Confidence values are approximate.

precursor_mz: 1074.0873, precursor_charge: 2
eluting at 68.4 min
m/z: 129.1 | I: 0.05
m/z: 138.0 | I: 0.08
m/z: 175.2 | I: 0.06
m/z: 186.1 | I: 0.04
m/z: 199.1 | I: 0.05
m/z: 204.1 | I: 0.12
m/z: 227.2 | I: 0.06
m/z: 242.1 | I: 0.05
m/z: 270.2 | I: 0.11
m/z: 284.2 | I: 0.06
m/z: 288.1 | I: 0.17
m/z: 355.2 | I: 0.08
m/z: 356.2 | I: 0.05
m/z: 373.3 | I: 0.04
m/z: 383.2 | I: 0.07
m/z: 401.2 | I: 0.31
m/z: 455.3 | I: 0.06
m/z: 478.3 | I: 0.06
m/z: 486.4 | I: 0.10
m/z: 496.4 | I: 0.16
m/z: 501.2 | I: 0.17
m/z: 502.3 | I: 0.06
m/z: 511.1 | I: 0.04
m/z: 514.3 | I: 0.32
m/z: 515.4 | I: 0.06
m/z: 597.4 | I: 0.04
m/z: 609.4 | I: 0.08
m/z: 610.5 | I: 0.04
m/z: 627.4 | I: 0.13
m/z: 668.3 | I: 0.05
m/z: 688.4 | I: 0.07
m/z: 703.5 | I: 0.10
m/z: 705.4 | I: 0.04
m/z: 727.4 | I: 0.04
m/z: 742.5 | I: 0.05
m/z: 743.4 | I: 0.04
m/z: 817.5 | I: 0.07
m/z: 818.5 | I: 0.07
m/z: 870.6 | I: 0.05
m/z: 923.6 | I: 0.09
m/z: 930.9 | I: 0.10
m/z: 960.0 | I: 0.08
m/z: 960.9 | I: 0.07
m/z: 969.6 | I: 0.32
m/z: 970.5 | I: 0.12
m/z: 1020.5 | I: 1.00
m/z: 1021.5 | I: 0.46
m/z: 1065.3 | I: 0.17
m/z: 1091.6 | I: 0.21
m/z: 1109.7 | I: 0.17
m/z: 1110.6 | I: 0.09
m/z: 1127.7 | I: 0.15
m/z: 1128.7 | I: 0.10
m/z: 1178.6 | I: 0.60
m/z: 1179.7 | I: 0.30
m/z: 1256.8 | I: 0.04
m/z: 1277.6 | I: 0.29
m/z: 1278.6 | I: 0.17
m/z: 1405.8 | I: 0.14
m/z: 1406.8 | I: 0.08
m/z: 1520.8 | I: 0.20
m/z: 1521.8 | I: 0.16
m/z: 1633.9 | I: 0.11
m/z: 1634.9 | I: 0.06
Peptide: SSILLIDKVSAPPSAASTFSR 0.99
Monoisotopic mass: 2146.1634 Da | Error: -1.6 ppm | Intensity explained: 81% | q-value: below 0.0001 | From protein: Synaptopodin (Synpo, Q8CC35) | Position in protein: 384-404 | Neutral mass: 2146.160 Da | Order not fixed by the main ion series: S1-I3, P13-A15, S17-R21
Peak assignments: b3-H2O 270.2, b3 288.1, a4 373.3, b4-H2O 383.2, b4 401.2, a5 486.4, b5-H2O 496.4, b5 514.3, b5 isotope 515.4, y5 597.4, b6-H2O 609.4, b6-H2O isotope 610.5, b6 627.4, y6 668.3, y14 2+ 703.5, b7 742.5, y16 2+ 817.5, b8 870.6, y9 923.6, y18 2+ 930.9, b9 969.6, b9 isotope 970.5, y10 1020.5, y10 isotope 1021.5, precursor-H2O 2+ 1065.3, y11 1091.6, b11-H2O 1109.7, b11 1127.7, b11 isotope 1128.7, y12 1178.6, y12 isotope 1179.7, y13 1277.6, y13 isotope 1278.6, y14 1405.8, y14 isotope 1406.8, y15 1520.8, y15 isotope 1521.8, y16 1633.9, y16 isotope 1634.9

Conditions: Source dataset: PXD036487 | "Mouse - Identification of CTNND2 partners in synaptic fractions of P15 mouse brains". The sample under study is from Mus musculus. Recorded for this sample: strain: Swiss; material: brain synaptic membrane fraction; time: postnatal day 15. Protein cleavage by trypsin. Tandem mass spectra were obtained on Orbitrap Fusion by means of HCD fragmentation. Fragment tolerance: 0.5 m/z.